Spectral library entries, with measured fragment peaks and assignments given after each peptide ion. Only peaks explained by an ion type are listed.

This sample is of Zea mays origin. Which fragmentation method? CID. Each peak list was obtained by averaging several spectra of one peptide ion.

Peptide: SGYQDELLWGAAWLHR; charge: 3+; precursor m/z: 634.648
341.684 6 y5++
358.156 12 DEL internal
373.132 11 QDE internal
407.151 6 YQD internal
425.252 17 y3
486.211 7 QDEL internal
498.754 13 y8++
551.195 9 b5
555.299 8 y9++
611.332 32 y4
611.842 5 y10++
662.231 8 b6-H2O
676.358 7 y11++
676.854 12 y11++ isotope
680.243 9 b6
682.368 39 y5
733.867 19 y12++
753.407 24 y6
765.329 8 a7
775.314 7 b7-H2O
788.890 9 y13-H2O++
789.386 13 y13-NH3++
793.323 20 b7
797.897 18 y13++
810.424 100 y7
888.405 6 b8-H2O
906.414 10 b8
996.505 55 y8
1109.581 10 y9
Reliability: 0.99

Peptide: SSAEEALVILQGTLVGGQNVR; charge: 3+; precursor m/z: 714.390
375.143 7 b4
486.176 5 b5-H2O
504.185 7 b5
555.795 7 y11-H2O++
557.212 9 b6-H2O
564.799 5 y11++
573.301 21 y5
575.222 17 b6
630.323 100 y6
660.309 7 a7
670.296 9 b7-H2O
688.305 29 b7
729.389 71 y7
759.380 5 a8
769.361 11 b8-H2O
787.371 38 b8
842.472 24 y8
882.443 5 b9-H2O
900.455 22 b9
943.519 11 y9
982.531 7 y10-H2O
1000.541 36 y10
1013.540 8 b10
1111.575 6 y11-NH3
1128.594 13 y11
Reliability: 0.99